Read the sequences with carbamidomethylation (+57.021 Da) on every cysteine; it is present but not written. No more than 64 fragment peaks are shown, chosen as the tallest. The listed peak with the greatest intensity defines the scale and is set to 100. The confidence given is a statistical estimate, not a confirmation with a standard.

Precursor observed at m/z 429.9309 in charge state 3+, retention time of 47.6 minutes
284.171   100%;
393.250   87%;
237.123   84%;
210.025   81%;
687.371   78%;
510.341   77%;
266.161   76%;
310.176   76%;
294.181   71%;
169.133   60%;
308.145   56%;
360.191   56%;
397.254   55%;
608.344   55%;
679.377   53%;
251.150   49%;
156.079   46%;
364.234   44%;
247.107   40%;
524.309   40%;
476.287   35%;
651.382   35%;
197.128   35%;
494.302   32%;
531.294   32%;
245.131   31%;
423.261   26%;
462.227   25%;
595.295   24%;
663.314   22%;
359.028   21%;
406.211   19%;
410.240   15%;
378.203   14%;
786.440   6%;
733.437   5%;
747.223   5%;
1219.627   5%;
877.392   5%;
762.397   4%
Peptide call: PPVVTNAVIIHK
Reliability: very strong, 99%
Next best: -
PTMs: none
Theoretical neutral mass: 1286.7711 Da
Precursor error: -0.1 ppm
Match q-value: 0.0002
Species: Salmo salar
Peptide ends: one end was not made by the enzyme
Peak annotations:
| m/z | ion |
|---|---|
| 284.171 | y2+ |
| 397.254 | y3+ |
| 510.341 | y4+ |
| 294.181 | b3+ |
| 393.250 | b4+ |
| 494.302 | b5+ |
| 608.344 | b6+ |
| 679.377 | b7+ |
| 266.161 | y2-H2O+ |
| 476.287 | b5-H2O+ |
| 651.382 | a7+ |
| 364.234 | IIH internal |

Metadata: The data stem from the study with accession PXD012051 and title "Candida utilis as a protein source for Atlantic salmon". Taxon: Salmo salar. The sample: material: blood plasma. Digestion protease: trypsin. Note that the instrument was Q Exactive.